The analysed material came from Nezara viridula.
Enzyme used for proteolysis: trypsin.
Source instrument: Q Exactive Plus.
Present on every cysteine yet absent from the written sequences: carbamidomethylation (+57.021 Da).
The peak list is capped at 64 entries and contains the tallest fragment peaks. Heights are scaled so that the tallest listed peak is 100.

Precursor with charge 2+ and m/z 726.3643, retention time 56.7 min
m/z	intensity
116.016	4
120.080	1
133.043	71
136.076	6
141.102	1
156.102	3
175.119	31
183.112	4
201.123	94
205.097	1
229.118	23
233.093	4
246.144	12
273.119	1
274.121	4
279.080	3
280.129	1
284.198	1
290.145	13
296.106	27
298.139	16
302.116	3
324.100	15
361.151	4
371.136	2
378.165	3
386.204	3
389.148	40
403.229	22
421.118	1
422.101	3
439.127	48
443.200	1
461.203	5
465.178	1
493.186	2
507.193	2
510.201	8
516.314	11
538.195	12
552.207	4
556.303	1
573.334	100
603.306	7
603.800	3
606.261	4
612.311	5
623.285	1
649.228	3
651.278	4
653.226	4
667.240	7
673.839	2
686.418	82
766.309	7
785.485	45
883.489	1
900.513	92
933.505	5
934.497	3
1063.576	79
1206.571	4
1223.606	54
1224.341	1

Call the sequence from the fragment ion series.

Precursor record: m/z 726.3643 | charge 2+ | neutral mass 1450.714 Da.

y series, C-terminal end first, starting from the mass of water plus a proton (19.018):
y1 175.119: +156.101 = R
y2 290.145: +115.026 = D
y3 403.229: +113.084 = L/I
y4 516.314: +113.085 = L/I
y5 573.334: +57.020 = G
y6 686.418: +113.084 = L/I
y7 785.485: +99.067 = V
y8 900.513: +115.028 = D
y9 1063.576: +163.063 = Y
y10 1223.606: +160.030 = C(+57.02)
From the final y ion to the full peptide (MH+): 228.12 = maybe D + L/I, or E + V; order not shown

b ions read from the N-terminal end; the starting point is a proton (1.007):
b2 229.118: +228.111 = maybe D + L/I, or E + V, or M + P; order not shown
b3 389.148: +160.030 = C(+57.02)
b4 552.207: +163.059 = Y
b5 667.240: +115.033 = D
b6 766.309: +99.069 = V

Together the steps give [228.111]CYDVLGLLDR, with each open stretch written as its mass. L stands for leucine or isoleucine, which have the same mass.

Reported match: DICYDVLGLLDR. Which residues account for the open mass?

- DI: calculated 228.111, observed 228.111
Its calculated mass is 1450.713 Da, and the precursor gives 1450.714.

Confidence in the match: high, 99%
Peak annotations: 573.334 [y5] | 201.123 [a2] | 900.513 [y8] | 686.418 [y6] | 1063.576 [y9] | 133.043 [imm. C(cam)] | 1223.606 [y10] | 439.127 [int CYD] | 785.485 [y7] | 389.148 [b3] | 175.119 [y1] | 296.106 [int CY-CO] | 229.118 [b2] | 403.229 [y3] | 324.100 [int CY] | 290.145 [y2] | 538.195 [int CYDV] | 516.314 [y4] | 603.306 [y10-H2O++] | 766.309 [b6] | 667.240 [b5] | 136.076 [imm. Y] | 612.311 [y10++] | 552.207 [b4] | 361.151 [a3] | 1206.571 [y10-NH3] | 274.121 [int IC] | 603.800 [y10-NH3++] | 649.228 [b5-H2O] | 378.165 [int YDV] | 386.204 [y3-NH3] | 371.136 [b3-H2O] | 273.119 [y2-NH3] | 556.303 [y5-NH3] | 883.489 [y8-NH3] | 284.198 [int LGL]